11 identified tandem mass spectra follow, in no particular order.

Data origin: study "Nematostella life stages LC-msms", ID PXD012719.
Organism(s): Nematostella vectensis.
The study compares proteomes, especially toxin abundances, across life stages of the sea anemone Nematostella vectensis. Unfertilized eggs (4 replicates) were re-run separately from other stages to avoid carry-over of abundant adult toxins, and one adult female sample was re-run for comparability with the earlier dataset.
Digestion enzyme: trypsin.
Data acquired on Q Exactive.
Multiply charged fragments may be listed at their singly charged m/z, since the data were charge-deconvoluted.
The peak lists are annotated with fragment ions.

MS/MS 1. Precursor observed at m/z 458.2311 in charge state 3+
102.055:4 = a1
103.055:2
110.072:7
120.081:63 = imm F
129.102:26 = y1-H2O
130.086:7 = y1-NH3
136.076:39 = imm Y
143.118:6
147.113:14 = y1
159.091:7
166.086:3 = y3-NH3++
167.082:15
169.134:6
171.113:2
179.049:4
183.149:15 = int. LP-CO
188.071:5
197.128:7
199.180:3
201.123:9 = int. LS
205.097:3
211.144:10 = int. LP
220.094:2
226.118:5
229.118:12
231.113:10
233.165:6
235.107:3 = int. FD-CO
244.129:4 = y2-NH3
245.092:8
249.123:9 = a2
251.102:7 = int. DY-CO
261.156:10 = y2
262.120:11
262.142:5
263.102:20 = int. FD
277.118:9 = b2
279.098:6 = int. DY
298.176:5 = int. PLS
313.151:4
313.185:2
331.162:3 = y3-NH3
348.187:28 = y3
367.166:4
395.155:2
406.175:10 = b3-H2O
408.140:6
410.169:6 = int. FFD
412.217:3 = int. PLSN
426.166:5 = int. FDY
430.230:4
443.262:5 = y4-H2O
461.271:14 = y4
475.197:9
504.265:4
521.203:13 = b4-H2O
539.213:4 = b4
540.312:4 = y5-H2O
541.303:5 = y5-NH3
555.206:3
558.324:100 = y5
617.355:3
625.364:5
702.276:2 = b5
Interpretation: EFFDYLPLSNK
Estimated confidence: 0.99
Intensity explained: 73%
Bonds covered: 8 of 10
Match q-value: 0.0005
Neutral mass: 1371.671 Da
Order not fixed by the main ion series: E1-F2, F3-D4

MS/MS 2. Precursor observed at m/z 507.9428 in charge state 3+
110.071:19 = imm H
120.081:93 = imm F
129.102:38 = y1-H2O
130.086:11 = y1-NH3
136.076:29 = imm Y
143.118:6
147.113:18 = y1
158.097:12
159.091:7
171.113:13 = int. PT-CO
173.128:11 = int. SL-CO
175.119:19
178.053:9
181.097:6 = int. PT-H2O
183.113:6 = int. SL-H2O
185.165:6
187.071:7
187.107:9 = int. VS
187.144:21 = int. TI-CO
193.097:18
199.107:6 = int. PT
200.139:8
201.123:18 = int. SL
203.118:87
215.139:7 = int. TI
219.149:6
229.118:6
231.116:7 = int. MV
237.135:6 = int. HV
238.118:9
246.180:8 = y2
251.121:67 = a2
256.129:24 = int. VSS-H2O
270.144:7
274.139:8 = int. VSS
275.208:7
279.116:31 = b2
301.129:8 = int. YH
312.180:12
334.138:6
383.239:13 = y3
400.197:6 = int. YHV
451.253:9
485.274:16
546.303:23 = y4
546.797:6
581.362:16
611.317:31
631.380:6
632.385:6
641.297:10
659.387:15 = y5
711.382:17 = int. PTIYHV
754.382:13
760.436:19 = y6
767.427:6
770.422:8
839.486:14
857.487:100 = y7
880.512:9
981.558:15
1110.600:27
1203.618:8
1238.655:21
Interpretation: FMVSSLPTIYHVK
Estimated confidence: 0.99
Intensity explained: 59%
Bonds covered: 8 of 12
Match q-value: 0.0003
Neutral mass: 1520.807 Da
Order not fixed by the main ion series: F1-M2, V3-L6

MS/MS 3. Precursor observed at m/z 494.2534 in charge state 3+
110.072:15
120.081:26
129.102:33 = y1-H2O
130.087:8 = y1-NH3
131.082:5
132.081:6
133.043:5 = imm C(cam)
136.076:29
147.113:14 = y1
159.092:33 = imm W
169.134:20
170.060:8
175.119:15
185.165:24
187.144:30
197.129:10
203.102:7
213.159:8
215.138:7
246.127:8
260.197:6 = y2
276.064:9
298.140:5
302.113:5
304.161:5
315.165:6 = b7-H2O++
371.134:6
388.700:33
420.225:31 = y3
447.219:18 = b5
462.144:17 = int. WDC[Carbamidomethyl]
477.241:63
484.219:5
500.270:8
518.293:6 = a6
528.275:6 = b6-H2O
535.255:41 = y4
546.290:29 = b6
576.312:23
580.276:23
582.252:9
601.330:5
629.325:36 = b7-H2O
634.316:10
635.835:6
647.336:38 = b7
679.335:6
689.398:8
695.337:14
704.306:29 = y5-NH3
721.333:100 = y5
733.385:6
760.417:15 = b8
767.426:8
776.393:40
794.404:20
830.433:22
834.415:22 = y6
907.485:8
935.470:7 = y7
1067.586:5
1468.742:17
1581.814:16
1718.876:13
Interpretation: KSSSGVTLWDC[Carbamidomethyl]IK
Estimated confidence: 0.99
Intensity explained: 45%
Bonds covered: 8 of 12
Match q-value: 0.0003
Neutral mass: 1479.738 Da
Order not fixed by the main ion series: K1-G5

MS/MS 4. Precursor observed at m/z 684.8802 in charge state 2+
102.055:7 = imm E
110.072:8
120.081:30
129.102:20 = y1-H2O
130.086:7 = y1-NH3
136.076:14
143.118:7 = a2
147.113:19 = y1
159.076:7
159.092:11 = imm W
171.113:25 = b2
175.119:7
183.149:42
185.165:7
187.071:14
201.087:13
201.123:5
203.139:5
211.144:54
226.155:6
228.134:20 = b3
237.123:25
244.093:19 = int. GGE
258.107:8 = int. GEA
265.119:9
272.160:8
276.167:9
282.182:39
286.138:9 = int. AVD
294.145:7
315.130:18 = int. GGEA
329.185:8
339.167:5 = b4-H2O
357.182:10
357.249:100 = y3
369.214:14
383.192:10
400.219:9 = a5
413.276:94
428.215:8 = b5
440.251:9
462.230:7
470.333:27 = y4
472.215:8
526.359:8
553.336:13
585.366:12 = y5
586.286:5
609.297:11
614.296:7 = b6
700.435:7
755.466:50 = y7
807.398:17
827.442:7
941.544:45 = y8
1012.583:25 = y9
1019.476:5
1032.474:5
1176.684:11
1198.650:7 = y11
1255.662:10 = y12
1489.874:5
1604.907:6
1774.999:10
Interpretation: LGGEAWAVDIPLK
Estimated confidence: 0.99
Intensity explained: 45%
Bonds covered: 10 of 12
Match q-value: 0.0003
Neutral mass: 1367.746 Da
Order not fixed by the main ion series: A7-V8, P11-L12

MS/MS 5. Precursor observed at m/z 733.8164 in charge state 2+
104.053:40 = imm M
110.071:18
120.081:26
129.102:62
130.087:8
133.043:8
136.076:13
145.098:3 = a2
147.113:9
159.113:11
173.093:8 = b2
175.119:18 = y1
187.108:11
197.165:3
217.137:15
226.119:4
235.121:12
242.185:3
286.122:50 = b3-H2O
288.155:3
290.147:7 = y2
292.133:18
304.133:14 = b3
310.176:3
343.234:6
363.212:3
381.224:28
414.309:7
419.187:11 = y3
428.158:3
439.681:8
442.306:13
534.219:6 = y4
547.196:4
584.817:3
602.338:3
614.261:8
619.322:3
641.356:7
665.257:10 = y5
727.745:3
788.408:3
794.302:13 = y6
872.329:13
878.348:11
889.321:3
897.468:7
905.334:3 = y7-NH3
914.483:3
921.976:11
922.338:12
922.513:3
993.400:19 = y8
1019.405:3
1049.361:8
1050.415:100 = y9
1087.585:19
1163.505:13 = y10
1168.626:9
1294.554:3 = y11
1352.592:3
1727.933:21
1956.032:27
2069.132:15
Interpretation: ATMIGAQEMDEDR
Estimated confidence: 0.99
Intensity explained: 39%
Bonds covered: 10 of 12
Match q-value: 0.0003
Neutral mass: 1465.618 Da
Order not fixed by the main ion series: A1-T2, A6-Q7

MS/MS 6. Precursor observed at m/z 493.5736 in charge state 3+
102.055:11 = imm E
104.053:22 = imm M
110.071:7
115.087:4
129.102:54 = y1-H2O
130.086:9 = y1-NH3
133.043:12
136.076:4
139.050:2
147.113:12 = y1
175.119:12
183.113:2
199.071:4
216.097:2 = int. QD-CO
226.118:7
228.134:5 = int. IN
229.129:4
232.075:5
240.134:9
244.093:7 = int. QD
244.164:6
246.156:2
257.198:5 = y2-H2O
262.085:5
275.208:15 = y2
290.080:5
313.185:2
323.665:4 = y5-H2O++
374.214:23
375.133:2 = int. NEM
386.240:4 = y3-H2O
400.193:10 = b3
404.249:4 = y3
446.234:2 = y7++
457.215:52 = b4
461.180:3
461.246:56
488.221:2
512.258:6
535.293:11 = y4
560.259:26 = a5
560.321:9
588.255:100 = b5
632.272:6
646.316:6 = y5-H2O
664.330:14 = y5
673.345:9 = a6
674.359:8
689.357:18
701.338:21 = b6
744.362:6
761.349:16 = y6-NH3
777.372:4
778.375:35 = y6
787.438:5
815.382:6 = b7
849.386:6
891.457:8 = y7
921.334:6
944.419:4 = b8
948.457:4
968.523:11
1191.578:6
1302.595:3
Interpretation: RQDGMINEMEKK
Estimated confidence: 0.99
Intensity explained: 63%
Bonds covered: 9 of 11
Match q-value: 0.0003
Neutral mass: 1477.699 Da
Order not fixed by the main ion series: R1-D3

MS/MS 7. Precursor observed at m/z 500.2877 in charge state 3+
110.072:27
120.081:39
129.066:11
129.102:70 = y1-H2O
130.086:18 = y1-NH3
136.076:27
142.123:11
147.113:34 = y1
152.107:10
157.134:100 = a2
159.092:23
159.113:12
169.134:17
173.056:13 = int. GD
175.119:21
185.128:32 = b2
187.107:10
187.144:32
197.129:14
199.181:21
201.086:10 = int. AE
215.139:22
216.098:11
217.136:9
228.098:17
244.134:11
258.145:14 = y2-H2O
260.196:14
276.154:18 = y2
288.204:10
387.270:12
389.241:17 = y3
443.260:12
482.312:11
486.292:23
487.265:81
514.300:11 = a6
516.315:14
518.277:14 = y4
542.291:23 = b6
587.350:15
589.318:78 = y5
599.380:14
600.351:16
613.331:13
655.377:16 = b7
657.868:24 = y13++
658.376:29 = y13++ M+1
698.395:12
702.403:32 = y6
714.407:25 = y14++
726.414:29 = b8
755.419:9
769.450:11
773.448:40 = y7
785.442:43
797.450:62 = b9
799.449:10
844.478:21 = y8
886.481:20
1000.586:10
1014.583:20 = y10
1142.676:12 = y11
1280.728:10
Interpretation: ALGDKGLAAIAEIEK
Estimated confidence: 0.99
Intensity explained: 52%
Bonds covered: 13 of 14
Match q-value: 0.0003
Neutral mass: 1497.841 Da
Order not fixed by the main ion series: G3-D4

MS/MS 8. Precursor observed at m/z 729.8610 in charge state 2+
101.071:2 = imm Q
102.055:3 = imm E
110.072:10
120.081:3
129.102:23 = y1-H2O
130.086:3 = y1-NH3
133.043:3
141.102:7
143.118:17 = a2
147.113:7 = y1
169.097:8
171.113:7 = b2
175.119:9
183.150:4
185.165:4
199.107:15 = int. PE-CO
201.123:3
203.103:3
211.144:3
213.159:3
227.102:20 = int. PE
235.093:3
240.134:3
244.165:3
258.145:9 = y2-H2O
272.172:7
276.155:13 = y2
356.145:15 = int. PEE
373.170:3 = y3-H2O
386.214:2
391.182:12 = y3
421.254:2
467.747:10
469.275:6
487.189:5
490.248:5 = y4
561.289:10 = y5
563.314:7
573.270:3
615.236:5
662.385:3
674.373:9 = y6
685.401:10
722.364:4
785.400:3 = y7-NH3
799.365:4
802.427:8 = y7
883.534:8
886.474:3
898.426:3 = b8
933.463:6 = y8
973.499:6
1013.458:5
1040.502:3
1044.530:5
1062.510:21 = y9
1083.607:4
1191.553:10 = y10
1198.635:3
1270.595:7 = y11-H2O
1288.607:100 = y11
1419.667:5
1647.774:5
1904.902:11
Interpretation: AVPEEMQLAVDEK
Estimated confidence: 0.99
Intensity explained: 63%
Bonds covered: 11 of 12
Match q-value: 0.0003
Neutral mass: 1457.707 Da
Order not fixed by the main ion series: A1-V2

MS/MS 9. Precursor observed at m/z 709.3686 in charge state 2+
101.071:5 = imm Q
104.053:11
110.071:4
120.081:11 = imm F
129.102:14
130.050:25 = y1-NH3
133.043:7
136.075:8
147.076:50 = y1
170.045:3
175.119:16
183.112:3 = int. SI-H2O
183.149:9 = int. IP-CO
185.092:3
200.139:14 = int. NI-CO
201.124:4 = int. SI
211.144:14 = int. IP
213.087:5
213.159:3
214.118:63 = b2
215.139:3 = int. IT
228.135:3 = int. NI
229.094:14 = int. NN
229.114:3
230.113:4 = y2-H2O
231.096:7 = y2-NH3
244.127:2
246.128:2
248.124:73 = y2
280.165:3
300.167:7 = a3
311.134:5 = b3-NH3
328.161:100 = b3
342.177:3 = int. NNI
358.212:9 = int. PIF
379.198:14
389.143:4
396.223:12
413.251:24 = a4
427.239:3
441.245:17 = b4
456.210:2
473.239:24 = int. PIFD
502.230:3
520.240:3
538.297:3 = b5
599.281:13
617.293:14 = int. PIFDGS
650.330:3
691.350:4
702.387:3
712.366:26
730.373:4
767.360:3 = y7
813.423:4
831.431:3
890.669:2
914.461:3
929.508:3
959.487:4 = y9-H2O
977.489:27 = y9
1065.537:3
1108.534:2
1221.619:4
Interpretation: VNNIPIFDGSITQ
Estimated confidence: 0.99
Intensity explained: 73%
Bonds covered: 7 of 12
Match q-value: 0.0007
Neutral mass: 1416.723 Da
Order not fixed by the main ion series: V1-N2, F7-I11

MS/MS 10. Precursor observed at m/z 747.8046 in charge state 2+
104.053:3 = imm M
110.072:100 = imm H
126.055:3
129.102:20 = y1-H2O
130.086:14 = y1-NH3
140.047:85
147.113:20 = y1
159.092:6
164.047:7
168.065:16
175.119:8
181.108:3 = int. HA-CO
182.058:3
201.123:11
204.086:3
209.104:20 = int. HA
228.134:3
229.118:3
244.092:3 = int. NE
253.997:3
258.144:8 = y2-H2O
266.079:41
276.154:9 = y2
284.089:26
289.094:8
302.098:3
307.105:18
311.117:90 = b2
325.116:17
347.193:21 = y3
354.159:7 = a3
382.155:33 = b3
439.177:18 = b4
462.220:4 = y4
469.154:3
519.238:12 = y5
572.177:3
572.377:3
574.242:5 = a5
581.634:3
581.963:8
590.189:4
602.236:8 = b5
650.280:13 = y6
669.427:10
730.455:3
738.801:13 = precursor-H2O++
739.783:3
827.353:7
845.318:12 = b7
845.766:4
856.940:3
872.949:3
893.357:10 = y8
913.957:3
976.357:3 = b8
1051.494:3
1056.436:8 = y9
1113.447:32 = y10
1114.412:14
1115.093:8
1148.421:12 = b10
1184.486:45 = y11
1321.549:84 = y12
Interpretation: [Acetyl]-MHAGYNEMGDAEK
Estimated confidence: 0.99
Intensity explained: 64%
Bonds covered: 11 of 12
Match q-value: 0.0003
Neutral mass: 1493.595 Da
Order not fixed by the main ion series: N6-E7

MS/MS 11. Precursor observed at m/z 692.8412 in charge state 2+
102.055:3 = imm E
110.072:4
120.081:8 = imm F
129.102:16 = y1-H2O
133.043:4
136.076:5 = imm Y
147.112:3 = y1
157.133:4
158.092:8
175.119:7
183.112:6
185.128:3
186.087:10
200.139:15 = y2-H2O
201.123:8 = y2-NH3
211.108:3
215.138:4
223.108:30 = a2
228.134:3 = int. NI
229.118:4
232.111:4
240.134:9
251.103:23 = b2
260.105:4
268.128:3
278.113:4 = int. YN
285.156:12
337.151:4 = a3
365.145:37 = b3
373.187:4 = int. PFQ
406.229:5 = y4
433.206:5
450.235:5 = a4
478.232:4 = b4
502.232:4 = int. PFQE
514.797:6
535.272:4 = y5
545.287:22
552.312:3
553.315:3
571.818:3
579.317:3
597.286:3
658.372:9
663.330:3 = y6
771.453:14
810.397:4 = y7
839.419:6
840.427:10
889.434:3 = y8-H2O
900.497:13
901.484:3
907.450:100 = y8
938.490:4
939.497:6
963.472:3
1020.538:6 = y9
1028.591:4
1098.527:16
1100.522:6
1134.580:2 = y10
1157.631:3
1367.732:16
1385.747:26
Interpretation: SYNIPFQETSAK
Estimated confidence: 0.99
Intensity explained: 53%
Bonds covered: 8 of 11
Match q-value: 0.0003
Neutral mass: 1383.668 Da
Order not fixed by the main ion series: S1-Y2, T9-A11